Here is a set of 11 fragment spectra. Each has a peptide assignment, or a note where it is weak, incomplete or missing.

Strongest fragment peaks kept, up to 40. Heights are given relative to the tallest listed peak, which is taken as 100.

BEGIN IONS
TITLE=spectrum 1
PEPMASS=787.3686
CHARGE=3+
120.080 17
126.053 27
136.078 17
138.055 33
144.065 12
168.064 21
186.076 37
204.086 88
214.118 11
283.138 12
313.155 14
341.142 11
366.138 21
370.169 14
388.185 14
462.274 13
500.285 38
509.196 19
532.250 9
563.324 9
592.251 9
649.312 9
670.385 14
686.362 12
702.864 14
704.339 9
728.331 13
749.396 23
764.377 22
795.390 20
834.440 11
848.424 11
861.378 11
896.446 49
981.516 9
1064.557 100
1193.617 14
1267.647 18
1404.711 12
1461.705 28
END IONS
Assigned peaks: 462.274 [y4]; 563.324 [y5]; 749.396 [y6]; 1064.557 [y9]; 1193.617 [y10]; 1404.711 [y12]; 702.864 [y12++]; 1461.705 [y13]; 795.390 [y14++]; 388.185 [b4]; 728.331 [b7]; 313.155 [b3-H2O]; 370.169 [b4-H2O]; 138.055 [oxonium HexNAc fragment]; 144.065 [oxonium HexNAc fragment]; 168.064 [oxonium HexNAc-2H2O]; 186.076 [oxonium HexNAc-H2O]; 204.086 [oxonium HexNAc]; 366.138 [oxonium HexHexNAc]; 896.446 [Y0++]; 120.080 [Imm-F]
First choice: TTQGPNEPAFWTMLAK, carrying O-linked sugar of composition HexNAc2Hex1 (+568.212 Da) at an undetermined site 90%

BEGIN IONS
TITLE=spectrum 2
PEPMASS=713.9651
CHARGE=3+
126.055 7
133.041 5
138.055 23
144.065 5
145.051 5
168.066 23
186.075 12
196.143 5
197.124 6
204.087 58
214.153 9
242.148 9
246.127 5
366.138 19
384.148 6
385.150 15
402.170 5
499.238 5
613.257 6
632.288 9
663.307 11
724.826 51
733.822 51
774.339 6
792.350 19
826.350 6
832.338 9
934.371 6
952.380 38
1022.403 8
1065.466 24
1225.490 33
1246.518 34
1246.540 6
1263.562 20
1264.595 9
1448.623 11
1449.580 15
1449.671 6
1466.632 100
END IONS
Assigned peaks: none made
First choice: unidentified

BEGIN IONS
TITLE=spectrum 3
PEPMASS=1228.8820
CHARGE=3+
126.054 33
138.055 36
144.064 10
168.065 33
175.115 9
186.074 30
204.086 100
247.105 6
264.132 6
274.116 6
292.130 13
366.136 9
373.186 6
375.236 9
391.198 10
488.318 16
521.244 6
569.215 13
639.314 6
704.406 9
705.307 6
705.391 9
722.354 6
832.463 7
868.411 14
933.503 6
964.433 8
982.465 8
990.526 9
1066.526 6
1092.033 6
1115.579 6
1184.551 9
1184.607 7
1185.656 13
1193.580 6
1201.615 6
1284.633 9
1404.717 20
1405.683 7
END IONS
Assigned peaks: none made
First choice: not identified

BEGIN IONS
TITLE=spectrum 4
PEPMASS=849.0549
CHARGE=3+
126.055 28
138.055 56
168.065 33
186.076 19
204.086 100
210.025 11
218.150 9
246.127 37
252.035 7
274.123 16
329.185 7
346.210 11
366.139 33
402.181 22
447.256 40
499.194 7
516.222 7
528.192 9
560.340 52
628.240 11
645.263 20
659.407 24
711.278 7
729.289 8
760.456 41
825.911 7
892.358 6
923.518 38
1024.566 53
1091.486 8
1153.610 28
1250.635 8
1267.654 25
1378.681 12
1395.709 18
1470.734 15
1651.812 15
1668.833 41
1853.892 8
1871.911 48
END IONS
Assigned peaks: 218.150 [y2]; 346.210 [y3]; 447.256 [y4]; 560.340 [y5]; 659.407 [y6]; 760.456 [y7]; 923.518 [y8]; 1024.566 [y9]; 1153.610 [y10]; 1267.654 [y11]; 1395.709 [y12]; 274.123 [b2]; 402.181 [b3]; 516.222 [b4]; 645.263 [b5]; 329.185 [y3-NH3]; 1250.635 [y11-NH3]; 1378.681 [y12-NH3]; 499.194 [b4-NH3]; 628.240 [b5-NH3]; 729.289 [b6-NH3]; 892.358 [b7-NH3]; 1091.486 [b9-H2O]; 246.127 [a2]; 138.055 [oxonium HexNAc fragment]; 168.065 [oxonium HexNAc-2H2O]; 186.076 [oxonium HexNAc-H2O]; 204.086 [oxonium HexNAc]; 366.139 [oxonium HexHexNAc]; 528.192 [oxonium Hex2HexNAc]; 1668.833 [Y0]; 1871.911 [Y1]
First choice: C[Carbamidomethyl]LQNETYTVLTQAK with an N-glycan of about 876 Da, composition not settled 90%

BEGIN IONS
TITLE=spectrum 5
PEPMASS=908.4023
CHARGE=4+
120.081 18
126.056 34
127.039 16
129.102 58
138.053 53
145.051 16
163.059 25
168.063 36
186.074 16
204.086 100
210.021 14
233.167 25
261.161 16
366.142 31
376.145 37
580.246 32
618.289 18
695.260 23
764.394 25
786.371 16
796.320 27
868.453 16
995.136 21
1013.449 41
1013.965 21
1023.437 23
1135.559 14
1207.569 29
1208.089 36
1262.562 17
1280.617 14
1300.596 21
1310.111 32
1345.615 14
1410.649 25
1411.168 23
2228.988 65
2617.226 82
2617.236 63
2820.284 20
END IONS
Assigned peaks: 580.246 [y5]; 695.260 [y6]; 796.320 [y7]; 1023.437 [y9]; 1013.449 [y17++]; 261.161 [b2]; 764.394 [b6]; 1135.559 [b9]; 129.102 [y1-H2O]; 1262.562 [y11-NH3]; 233.167 [a2]; 138.053 [oxonium HexNAc fragment]; 168.063 [oxonium HexNAc-2H2O]; 186.074 [oxonium HexNAc-H2O]; 204.086 [oxonium HexNAc]; 366.142 [oxonium HexHexNAc]; 1207.569 [Y0++]; 1410.649 [Y2++]; 2617.236 [Y1]; 2820.284 [Y2]; 120.081 [Imm-F]
First choice: FLKPYDLEEQKN[Glycan:HexNAc2Hex5]LTDC[Carbamidomethyl]TDGK 90%
PTMs: an N-glycan of composition HexNAc2Hex5 on N12 and carbamidomethylation on C16
Monoisotopic mass: 3629.5700 Da
Backbone bonds with an ion: 8 of 19

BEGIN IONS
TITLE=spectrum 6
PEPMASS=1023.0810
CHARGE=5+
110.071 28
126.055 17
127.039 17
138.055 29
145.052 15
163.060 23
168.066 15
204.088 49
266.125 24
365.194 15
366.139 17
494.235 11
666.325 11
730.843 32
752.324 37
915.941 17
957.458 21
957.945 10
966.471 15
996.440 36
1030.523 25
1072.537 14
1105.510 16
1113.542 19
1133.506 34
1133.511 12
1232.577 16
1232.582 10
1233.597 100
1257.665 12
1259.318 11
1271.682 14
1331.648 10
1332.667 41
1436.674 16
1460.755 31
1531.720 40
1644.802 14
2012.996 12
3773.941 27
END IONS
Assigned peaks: none made
First choice: unknown

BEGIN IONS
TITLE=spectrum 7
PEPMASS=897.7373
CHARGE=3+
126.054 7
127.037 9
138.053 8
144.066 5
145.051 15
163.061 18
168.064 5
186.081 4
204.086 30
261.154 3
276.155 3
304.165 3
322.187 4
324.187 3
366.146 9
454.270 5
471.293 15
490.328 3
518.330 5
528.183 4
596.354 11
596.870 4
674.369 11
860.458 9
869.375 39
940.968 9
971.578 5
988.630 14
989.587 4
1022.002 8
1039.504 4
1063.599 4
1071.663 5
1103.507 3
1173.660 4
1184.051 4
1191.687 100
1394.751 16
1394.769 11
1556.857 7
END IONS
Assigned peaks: 261.154 [y2]; 471.293 [y4]; 518.330 [b4]; 454.270 [y4-NH3]; 138.053 [oxonium HexNAc fragment]; 144.066 [oxonium HexNAc fragment]; 168.064 [oxonium HexNAc-2H2O]; 204.086 [oxonium HexNAc]; 366.146 [oxonium HexHexNAc]; 528.183 [oxonium Hex2HexNAc]; 596.354 [Y1++]; 940.968 [Y5++]; 988.630 [Y0]; 1191.687 [Y1]; 1394.769 [Y2]; 1556.857 [Y3]
First choice: KIYIPLN[Glycan:HexNAc2Hex8]K 90%
PTMs: an N-glycan of composition HexNAc2Hex8 on N7
Monoisotopic mass: 2690.1930 Da
Backbone bonds with an ion: 2 of 7

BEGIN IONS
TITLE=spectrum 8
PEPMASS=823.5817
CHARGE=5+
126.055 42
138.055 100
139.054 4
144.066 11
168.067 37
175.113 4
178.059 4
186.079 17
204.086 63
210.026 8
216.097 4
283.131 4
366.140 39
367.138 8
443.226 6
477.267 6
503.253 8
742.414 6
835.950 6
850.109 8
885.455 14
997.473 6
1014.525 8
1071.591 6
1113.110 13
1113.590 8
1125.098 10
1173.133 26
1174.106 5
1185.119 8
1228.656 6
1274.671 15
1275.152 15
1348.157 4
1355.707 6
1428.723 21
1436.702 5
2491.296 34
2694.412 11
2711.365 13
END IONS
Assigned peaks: 503.253 [y5]; 885.455 [y8]; 443.226 [y8++]; 835.950 [y15++]; 742.414 [b13++]; 997.473 [y9-NH3]; 138.055 [oxonium HexNAc fragment]; 144.066 [oxonium HexNAc fragment]; 168.067 [oxonium HexNAc-2H2O]; 186.079 [oxonium HexNAc-H2O]; 204.086 [oxonium HexNAc]; 366.140 [oxonium HexHexNAc]; 850.109 [Y2+++]; 1071.591 [Y0++]; 1173.133 [Y1++]; 1274.671 [Y2++]; 1355.707 [Y3++]; 1436.702 [Y4++]; 2491.296 [Y1+Fuc]; 2694.412 [Y2+Fuc]; 216.097 [int. NT]
First choice: KKN[Glycan:HexNAc5Hex5Fuc1]TSTELIIEPERPSSGR 90%
PTMs: an N-glycan of composition HexNAc5Hex5Fuc1 on N3
Monoisotopic mass: 4112.8629 Da
Backbone bonds with an ion: 4 of 18

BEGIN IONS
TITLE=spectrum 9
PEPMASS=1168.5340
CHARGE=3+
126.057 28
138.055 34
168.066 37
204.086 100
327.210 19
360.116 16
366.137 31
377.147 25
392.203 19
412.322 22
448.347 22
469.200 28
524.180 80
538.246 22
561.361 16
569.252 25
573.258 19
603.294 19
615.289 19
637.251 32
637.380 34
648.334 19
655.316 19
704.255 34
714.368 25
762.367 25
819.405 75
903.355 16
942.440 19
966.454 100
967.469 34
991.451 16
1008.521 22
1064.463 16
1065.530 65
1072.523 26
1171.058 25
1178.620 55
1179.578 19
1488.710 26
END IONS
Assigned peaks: none made
First choice: unknown

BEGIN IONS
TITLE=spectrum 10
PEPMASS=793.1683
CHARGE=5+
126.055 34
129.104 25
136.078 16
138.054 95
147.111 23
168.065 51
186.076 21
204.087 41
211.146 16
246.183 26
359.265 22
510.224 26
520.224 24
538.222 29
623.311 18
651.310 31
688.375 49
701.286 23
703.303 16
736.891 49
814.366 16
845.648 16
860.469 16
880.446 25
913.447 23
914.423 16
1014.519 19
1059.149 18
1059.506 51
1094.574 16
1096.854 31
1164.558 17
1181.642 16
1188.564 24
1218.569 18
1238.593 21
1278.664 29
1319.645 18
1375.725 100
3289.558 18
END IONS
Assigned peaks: 147.111 [y1]; 246.183 [y2]; 359.265 [y3]; 211.146 [b2]; 651.310 [b6]; 814.366 [b7]; 913.447 [b8]; 623.311 [a6]; 138.054 [oxonium HexNAc fragment]; 168.065 [oxonium HexNAc-2H2O]; 186.076 [oxonium HexNAc-H2O]; 204.087 [oxonium HexNAc]; 1096.854 [Y1+++]; 1164.558 [Y2+++]; 1218.569 [Y3+++]; 538.222 [int. PDTSH]; 701.286 [int. PDTSHY]; 136.078 [Imm-Y]
First choice: IPDTSHYVSFDGSYHAVRGNC[Carbamidomethyl]TYVLVK plus an N-glycan near 876 Da; its composition is open 90%

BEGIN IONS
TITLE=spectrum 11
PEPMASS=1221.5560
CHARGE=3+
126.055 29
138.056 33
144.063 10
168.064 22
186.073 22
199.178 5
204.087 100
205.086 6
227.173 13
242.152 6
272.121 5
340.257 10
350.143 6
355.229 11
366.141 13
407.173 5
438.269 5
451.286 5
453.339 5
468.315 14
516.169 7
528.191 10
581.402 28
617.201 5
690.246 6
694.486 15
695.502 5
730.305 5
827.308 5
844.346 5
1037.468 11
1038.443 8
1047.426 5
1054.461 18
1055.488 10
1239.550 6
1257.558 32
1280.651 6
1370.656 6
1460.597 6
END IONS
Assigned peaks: none made
First choice: unknown

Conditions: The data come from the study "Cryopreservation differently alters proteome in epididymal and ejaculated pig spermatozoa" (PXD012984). The biological material was derived from Sus scrofa domesticus. Conditions of this sample: material: spermatozoa. Enzymatic digestion was performed using trypsin. Instrument of acquisition: TripleTOF 5600.